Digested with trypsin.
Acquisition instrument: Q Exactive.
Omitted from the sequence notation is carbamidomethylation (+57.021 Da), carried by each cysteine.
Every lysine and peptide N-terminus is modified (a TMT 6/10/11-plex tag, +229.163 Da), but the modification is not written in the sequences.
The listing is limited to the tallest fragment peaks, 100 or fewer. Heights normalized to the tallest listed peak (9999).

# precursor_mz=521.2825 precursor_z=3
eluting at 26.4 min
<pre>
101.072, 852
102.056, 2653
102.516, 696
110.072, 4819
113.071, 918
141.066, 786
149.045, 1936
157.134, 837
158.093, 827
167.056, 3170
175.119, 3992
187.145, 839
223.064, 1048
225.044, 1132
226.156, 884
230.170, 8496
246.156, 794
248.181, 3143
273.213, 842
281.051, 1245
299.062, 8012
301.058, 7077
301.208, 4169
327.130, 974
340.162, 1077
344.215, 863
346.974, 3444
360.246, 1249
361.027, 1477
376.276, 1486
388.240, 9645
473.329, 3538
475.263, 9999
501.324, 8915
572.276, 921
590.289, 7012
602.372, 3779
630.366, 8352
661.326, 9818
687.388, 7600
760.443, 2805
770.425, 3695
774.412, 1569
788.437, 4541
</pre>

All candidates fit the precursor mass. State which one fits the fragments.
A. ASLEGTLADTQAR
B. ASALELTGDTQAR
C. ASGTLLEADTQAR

Selected: A, ASLEGTLADTQAR. b and y ions matched: 12 for A, 6 for B and 7 for C.

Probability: 0.99
Marked peaks: 101.07: Q immonium; 102.06: E immonium; 158.09: y1-NH3; 175.12: y1; 230.17: tag ion; 246.16: y2; 273.21: a1; 301.21: b1; 360.25: a2; 388.24: b2; 473.33: a3; 475.26: y4; 501.32: b3; 572.28: y5-H2O; 590.29: y5; 602.37: a4; 630.37: b4; 661.33: y6; 687.39: b5; 760.44: a6; 770.43: b6-H2O; 774.41: y7; 788.44: b6